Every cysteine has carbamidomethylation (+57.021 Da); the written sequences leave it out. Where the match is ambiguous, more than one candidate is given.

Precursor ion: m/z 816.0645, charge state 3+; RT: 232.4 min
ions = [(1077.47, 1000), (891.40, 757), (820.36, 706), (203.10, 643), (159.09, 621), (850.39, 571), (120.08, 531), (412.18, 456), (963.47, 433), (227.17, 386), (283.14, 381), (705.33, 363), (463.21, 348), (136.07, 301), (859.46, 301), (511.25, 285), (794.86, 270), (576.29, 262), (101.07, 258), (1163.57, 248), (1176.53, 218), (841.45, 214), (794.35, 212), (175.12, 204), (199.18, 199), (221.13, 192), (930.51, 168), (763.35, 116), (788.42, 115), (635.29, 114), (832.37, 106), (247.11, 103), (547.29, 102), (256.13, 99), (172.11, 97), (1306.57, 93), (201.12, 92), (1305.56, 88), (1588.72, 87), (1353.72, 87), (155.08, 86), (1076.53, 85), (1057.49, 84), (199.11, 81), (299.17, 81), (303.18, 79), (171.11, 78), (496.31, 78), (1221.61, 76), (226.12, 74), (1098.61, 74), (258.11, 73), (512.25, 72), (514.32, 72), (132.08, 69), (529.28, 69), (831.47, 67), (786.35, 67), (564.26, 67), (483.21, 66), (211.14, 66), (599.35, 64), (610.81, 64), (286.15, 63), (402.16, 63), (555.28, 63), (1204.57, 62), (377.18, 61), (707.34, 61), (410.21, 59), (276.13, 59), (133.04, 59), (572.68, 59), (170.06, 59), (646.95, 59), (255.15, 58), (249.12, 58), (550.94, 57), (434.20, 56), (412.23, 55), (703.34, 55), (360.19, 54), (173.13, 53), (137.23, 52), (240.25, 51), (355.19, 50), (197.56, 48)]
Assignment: TFQGLQLAPGQEVWADELCQR
Probability: 99%
Modified residues: only the fixed ones
Molecular formula: C107H164N30O34S
Monoisotopic mass: 2445.1747 Da
Mass error: -1.2 ppm
Explained intensity: 59%
Bond coverage: 15 of 20
Species: Homo sapiens
Observed mass: 2445.172 Da
Annotated peaks: 175.12 (y1) | 303.18 (y2) | 463.21 (y3) | 576.29 (y4) | 705.33 (y5) | 820.36 (y6) | 891.40 (y7) | 1077.47 (y8) | 1176.53 (y9) | 794.35 (y13(2+)) | 249.12 (b2) | 377.18 (b3) | 434.20 (b4) | 547.29 (b5) | 788.42 (b7) | 859.46 (b8) | 286.15 (y2-17) | 402.16 (y6-17(2+)) | 529.28 (b5-18) | 841.45 (b8-18) | 221.13 (a2) | 831.47 (a8) | 155.08 (int PG) | 171.11 (int GL) | 226.12 (int APG) | 258.11 (int QE) | 276.13 (int FQ) | 283.14 (int PGQ) | 299.17 (int QGL) | 412.18 (int PGQE) | 511.25 (int PGQEV) | 101.07 (Q immonium) | 120.08 (F immonium) | 133.04 (C(cam) immonium) | 159.09 (W immonium) | 794.86 (y13(2+)+i)

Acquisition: The material is from Homo sapiens. Sample details: fraction: 09. Fragmentation: HCD.